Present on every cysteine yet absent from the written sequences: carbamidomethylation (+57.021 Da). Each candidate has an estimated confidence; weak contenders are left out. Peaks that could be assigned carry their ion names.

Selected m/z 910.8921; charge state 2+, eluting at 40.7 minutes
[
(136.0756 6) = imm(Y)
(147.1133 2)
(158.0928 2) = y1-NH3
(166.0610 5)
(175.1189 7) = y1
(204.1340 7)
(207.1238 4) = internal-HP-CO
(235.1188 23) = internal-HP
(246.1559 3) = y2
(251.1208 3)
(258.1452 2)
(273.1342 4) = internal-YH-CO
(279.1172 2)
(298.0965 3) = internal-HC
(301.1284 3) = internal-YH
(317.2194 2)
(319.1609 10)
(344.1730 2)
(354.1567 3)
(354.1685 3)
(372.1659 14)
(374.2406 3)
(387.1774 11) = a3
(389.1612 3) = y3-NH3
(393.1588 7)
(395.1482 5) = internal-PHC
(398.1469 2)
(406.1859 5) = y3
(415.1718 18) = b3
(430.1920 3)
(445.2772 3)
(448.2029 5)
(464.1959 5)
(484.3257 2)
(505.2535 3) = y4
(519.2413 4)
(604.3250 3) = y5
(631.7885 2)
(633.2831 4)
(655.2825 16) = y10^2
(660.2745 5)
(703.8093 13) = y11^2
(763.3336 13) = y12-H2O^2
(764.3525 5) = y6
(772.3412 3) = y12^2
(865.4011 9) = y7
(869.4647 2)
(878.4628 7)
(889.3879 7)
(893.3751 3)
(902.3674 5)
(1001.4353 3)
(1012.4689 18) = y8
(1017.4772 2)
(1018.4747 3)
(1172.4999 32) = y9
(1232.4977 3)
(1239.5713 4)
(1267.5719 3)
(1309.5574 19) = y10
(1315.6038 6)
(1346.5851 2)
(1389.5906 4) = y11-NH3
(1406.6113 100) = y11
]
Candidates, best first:
1. (+43.01)-AYHPHCFTCVVCAR (confidence 0.99)
PTMs: carbamylation on the N-terminus
Elemental formula: C77H113N25O21S3
Theoretical neutral mass: 1819.7705 Da
Precursor mass error: -0.5 ppm
Intensity explained: 69%
Organism: Homo sapiens
Measured neutral mass: 1819.770 Da
Order not shown by the fragments: A1-Y2

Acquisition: organism=Homo sapiens. Experimental condition: clinical group: histologically normal; time: adult; material: CD4+ T cells; extract: basic reversed-phase peptide fractionation; method: basic reversed-phase fractionation, LTQ Orbitrap Elite; fraction: 23. The digestion used trypsin. The peptide ions were fragmented by HCD.